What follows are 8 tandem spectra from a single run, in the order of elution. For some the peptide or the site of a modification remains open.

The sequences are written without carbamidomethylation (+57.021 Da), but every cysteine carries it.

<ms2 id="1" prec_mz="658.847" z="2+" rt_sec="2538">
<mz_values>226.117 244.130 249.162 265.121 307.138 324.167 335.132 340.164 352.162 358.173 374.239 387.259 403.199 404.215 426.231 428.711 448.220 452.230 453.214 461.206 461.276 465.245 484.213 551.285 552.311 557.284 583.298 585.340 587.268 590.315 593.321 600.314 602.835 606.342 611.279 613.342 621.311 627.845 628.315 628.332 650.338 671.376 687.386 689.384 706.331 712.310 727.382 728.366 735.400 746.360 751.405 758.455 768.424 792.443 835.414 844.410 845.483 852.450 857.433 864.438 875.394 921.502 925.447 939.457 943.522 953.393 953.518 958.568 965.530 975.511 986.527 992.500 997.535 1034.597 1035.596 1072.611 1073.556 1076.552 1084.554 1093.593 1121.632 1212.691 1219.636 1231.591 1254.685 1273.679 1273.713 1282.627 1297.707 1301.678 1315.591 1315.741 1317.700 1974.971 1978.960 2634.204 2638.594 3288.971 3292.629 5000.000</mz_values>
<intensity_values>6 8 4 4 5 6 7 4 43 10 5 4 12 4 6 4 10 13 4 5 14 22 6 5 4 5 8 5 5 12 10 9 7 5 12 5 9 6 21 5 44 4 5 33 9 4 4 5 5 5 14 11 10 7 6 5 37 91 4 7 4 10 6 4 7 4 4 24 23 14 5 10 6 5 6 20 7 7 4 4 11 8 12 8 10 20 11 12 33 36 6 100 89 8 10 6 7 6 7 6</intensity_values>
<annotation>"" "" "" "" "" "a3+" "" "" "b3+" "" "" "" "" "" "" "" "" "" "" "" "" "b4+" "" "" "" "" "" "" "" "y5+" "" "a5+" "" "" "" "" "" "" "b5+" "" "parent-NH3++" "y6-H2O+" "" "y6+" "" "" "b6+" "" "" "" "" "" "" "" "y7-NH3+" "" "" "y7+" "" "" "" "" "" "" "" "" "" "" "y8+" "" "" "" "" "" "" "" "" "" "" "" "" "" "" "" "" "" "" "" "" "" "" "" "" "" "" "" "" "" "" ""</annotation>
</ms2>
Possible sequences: {"FGFLYVSNELK": "likely"}
Likely also present: DKNISVNGLLSR (2+, m/z 658.37): 244.130 (b2+) | 358.173 (b3+) | 758.455 (y7+) | 845.483 (y8+) | 958.568 (y9+) | 1072.611 (y10+)

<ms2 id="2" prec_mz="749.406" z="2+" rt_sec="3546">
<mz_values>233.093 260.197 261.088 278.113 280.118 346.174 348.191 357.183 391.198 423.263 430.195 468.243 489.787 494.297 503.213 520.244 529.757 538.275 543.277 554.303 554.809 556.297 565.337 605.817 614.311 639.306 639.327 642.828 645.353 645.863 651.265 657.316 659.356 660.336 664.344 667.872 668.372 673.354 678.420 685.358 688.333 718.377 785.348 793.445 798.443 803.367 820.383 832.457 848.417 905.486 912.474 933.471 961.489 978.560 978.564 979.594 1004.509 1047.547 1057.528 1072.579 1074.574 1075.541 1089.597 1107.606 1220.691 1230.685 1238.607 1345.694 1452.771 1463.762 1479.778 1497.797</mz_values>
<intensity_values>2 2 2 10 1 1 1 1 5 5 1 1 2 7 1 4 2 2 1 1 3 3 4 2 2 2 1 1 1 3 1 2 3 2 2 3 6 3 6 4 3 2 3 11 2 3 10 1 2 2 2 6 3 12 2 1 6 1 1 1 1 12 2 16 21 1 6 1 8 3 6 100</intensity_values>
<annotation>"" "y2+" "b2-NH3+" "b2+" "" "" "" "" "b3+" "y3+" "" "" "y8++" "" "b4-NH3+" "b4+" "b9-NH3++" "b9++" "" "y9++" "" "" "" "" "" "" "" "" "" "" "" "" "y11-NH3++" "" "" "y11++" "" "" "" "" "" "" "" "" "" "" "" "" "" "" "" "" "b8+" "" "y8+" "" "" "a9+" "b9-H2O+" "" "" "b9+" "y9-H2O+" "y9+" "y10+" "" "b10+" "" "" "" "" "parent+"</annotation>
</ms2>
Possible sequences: {"YNLEKKNANYLK": "toss-up"}

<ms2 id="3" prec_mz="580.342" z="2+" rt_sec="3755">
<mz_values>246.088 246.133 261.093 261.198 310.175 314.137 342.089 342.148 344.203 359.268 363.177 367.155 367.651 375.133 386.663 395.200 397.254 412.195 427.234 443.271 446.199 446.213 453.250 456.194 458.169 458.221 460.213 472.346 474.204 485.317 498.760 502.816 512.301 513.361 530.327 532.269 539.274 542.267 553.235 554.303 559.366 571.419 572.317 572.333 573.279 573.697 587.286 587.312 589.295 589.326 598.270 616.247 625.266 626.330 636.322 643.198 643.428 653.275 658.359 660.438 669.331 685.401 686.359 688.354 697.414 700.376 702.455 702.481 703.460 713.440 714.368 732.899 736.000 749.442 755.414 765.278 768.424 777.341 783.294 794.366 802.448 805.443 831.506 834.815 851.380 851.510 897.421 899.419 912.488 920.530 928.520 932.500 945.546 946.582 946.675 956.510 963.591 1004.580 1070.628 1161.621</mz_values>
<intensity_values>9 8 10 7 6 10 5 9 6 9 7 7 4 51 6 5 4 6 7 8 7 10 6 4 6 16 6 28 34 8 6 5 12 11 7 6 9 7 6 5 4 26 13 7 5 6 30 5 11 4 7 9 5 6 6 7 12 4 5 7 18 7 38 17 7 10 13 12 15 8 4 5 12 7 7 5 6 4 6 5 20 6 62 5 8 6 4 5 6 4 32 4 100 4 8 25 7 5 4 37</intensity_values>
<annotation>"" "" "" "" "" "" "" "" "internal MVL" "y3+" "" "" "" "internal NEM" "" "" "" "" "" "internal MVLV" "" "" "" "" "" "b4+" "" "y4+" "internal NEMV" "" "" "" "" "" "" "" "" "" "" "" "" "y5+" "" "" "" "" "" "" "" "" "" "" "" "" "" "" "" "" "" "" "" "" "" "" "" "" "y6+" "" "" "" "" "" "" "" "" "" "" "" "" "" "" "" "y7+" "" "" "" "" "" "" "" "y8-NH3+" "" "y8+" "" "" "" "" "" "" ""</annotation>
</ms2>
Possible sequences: {"TINEMVLVLK": "very likely"}
Chemical formula: C52H94N12O15S
Intensity explained: 34%
Residues the ladder does not order: T1-I2, V8-K10

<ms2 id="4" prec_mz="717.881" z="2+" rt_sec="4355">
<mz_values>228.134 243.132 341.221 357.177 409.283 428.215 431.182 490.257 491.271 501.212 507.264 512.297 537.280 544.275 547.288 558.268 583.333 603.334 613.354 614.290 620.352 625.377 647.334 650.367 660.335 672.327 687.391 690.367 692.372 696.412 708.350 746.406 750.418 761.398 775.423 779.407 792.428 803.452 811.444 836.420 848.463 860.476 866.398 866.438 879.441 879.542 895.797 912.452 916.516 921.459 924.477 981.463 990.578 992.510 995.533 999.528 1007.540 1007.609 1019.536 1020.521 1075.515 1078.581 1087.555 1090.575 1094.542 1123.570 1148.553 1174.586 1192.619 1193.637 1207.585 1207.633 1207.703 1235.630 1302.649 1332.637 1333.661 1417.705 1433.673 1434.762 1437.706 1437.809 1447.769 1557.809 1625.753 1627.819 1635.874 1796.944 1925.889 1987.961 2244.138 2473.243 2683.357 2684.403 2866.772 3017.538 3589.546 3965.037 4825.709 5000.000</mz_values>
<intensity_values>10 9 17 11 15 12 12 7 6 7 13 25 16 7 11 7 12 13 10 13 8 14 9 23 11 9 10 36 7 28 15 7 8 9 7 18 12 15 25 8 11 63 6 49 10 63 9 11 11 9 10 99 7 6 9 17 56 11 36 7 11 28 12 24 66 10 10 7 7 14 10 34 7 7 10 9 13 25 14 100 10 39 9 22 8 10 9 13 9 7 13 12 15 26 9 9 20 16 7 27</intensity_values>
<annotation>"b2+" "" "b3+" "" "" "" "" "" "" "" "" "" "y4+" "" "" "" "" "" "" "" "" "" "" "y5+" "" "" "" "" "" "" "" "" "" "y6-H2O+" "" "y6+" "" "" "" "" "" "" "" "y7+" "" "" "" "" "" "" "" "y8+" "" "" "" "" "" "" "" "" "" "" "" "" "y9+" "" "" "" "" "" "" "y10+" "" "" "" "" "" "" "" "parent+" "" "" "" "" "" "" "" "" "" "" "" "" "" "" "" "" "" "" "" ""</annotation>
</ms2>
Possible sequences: {"LNLLDSEINTFR": "near certain"}
Chemical formula: C63H103N17O21
Intensity explained: 26%
Residues the ladder does not order: L1-N2, N9-R12

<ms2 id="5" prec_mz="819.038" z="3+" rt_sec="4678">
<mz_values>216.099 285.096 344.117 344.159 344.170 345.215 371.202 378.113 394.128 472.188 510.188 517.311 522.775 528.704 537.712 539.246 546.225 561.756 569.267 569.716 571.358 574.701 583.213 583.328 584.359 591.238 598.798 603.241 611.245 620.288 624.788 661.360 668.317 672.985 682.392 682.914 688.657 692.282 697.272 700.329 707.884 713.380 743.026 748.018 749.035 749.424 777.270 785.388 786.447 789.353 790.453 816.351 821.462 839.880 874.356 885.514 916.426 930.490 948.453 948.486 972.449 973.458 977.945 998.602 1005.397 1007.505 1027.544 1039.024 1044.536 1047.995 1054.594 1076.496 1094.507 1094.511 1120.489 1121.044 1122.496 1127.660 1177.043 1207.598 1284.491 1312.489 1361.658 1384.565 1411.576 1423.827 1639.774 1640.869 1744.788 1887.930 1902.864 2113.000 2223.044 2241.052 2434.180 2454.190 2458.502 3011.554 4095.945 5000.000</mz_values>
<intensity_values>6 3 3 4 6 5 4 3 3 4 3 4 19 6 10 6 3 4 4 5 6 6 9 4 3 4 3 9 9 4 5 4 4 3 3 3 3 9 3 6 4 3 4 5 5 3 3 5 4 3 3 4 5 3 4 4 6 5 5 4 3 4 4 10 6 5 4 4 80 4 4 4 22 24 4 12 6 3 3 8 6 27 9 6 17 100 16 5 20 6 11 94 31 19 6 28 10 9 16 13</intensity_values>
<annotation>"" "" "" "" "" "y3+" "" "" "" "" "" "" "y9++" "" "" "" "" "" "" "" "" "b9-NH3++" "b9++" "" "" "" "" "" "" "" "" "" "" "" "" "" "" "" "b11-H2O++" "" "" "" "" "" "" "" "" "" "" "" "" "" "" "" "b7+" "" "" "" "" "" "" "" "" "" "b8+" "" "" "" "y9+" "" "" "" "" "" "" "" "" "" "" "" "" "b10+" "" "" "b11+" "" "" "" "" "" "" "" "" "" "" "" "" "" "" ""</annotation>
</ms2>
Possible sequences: {"TDCNHVFMCFVPTVCIEPTK": "toss-up"}

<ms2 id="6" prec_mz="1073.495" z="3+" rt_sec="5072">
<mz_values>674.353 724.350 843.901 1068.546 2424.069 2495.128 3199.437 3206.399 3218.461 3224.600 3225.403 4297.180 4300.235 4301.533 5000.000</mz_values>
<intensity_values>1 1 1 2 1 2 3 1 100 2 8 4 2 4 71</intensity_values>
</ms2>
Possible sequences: no peptide assigned

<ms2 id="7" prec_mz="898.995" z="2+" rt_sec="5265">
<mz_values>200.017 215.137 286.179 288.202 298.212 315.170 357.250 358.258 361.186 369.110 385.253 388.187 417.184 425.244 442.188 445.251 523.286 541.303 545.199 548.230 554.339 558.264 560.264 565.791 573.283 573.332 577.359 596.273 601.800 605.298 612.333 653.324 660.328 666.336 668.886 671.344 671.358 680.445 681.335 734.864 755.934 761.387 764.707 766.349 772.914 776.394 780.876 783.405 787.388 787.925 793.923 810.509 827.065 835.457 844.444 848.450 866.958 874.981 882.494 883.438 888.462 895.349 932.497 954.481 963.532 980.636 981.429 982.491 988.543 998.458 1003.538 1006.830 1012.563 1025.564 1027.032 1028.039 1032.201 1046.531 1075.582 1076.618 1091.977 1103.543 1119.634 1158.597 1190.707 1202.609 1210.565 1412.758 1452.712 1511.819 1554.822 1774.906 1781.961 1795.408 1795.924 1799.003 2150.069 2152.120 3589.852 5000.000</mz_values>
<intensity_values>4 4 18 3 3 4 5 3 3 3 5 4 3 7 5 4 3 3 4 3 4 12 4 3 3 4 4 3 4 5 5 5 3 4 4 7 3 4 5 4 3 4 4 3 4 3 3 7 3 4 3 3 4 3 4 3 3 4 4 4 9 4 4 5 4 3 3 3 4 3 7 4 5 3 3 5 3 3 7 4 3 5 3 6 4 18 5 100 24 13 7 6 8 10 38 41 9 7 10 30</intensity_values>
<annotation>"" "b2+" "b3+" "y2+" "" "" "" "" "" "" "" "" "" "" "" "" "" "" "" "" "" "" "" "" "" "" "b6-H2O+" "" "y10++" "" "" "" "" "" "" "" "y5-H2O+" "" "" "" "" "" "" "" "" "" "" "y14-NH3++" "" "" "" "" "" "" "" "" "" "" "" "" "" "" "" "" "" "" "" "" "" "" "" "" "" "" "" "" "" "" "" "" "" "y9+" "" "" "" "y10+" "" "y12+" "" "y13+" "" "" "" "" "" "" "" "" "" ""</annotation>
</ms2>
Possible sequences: {"TLAVPIVDGIEWNTLR": "long shot"}

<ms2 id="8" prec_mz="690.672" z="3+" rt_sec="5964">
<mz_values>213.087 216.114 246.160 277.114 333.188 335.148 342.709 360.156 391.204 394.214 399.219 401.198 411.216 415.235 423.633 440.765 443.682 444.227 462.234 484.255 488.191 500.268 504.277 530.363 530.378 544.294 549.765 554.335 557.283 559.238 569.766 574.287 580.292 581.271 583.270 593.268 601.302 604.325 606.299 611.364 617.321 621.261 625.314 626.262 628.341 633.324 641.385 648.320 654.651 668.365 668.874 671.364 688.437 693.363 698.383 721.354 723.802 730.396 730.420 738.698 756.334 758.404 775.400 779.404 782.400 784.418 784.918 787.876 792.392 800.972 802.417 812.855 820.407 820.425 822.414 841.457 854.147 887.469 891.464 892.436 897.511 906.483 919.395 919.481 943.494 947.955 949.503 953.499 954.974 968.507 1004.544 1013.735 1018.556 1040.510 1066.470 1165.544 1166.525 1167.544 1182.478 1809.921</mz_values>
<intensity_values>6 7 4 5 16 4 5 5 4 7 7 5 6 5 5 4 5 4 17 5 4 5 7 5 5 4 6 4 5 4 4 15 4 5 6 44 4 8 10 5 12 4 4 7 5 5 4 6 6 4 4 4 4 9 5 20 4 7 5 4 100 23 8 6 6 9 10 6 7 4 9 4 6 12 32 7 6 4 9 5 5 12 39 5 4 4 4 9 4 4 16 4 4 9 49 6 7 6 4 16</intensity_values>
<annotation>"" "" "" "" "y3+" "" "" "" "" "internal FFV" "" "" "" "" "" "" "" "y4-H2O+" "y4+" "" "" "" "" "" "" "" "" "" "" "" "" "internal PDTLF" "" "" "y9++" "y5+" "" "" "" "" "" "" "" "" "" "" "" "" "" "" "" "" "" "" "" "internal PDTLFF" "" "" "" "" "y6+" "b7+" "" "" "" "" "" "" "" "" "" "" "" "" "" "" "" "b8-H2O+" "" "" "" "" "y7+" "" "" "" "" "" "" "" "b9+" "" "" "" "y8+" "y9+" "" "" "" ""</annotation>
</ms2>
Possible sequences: {"LAPDTLFFVFYYMEGTR": "near certain"}
Chemical formula: C100H140N20O26S
Intensity explained: 41%
Residues the ladder does not order: L1-F7, G15-R17

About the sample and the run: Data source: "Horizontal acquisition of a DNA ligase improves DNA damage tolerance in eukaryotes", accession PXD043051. Sampled organism(s): Adineta vaga. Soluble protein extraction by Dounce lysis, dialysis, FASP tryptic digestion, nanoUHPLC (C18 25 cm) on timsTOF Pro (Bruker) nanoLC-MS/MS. Protease used: trypsin. What were the spectra measured on? timsTOF Pro.